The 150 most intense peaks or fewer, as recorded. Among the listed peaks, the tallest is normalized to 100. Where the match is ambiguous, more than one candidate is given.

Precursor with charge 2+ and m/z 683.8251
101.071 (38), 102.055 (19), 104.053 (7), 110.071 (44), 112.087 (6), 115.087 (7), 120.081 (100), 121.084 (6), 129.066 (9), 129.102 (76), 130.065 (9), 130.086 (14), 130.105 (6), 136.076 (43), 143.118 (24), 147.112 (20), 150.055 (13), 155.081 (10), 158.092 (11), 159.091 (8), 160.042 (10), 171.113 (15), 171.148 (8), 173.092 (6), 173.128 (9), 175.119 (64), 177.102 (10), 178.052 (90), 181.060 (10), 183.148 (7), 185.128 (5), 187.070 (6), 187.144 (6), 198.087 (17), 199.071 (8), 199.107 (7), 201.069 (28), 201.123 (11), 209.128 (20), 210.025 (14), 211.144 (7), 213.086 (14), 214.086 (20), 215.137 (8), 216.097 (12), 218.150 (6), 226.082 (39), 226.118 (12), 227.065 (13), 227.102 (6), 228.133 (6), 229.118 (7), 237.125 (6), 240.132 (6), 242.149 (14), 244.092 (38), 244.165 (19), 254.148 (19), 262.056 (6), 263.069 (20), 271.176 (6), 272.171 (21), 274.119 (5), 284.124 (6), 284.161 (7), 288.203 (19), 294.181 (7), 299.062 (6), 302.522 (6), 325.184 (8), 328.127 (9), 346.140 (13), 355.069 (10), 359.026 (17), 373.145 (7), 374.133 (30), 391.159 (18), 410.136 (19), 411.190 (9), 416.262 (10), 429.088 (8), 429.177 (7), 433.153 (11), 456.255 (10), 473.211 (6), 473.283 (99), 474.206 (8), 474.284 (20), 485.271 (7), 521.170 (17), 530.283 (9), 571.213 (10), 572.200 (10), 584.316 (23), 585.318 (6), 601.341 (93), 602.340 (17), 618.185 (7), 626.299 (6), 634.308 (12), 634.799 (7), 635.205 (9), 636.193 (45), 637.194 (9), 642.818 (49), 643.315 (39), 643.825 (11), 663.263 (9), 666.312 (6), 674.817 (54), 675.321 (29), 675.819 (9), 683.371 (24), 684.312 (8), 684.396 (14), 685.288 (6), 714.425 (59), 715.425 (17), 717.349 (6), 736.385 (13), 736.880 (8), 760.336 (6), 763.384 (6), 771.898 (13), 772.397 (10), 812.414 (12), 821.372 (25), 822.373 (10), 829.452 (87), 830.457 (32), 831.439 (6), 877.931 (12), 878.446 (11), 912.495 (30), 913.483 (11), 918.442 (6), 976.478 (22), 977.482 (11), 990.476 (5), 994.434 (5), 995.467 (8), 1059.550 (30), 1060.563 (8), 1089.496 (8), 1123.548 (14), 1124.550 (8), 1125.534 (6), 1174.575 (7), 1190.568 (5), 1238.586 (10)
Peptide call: QDFM[+15.9949]DLQGQLR
Estimated confidence: 0.99
Mods: oxidation on M4
Share of listed intensity explained: 47%
Cleavages seen: 10 of 10
Protein match: Carnitine O-acetyltransferase (Crat, Q704S8)
Species: Rattus norvegicus
Peaks accounted for: immonium F (120.081), y4 (473.283), y5 (601.341), y7 (829.452), y1 (175.119), y6 (714.425), precursor-H2O++ (674.817), b5-NH3 (636.193), b2-H2O (226.082), b2 (244.092), a1 (101.071), y7 isotope (830.457), b3-NH3 (374.133), y9-CH4SO (1059.550), precursor-H2O++ isotope (675.321), y5-NH3 (584.316), y8 (976.478), y4 isotope (474.284), internal M[+15.9949]D (263.069), y2 (288.203), internal DFM[+15.9949] (410.136), b3 (391.159), b4-NH3 (521.170), y5 isotope (602.340), y6 isotope (715.425), y9 (1123.548), internal LQ (242.149), b2-NH3 (227.065), a2 (216.097), y1-NH3 (158.092), y8 isotope (977.482), internal DL-CO (201.123), y10 (1238.586), y4-NH3 (456.255), y3 (416.262), b5-NH3 isotope (637.194), precursor-H2O++ 2nd isotope (675.819), y9 isotope (1124.550), internal DL (229.118), immonium M (104.053), y2-NH3 (271.176), immonium R-NH3 (112.087), y5-NH3 isotope (585.318), immonium F isotope (121.084)

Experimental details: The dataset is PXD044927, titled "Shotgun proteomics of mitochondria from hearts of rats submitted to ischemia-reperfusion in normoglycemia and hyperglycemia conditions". The sample material stems from Rattus norvegicus. Conditions of this sample: material: cardiac mitochondria; treatment: ex vivo ischemia-reperfusion; medium: hyperglycemic Krebs-Henseleit buffer. The protease used was trypsin. Measurements were performed with Q Exactive HF as the instrument.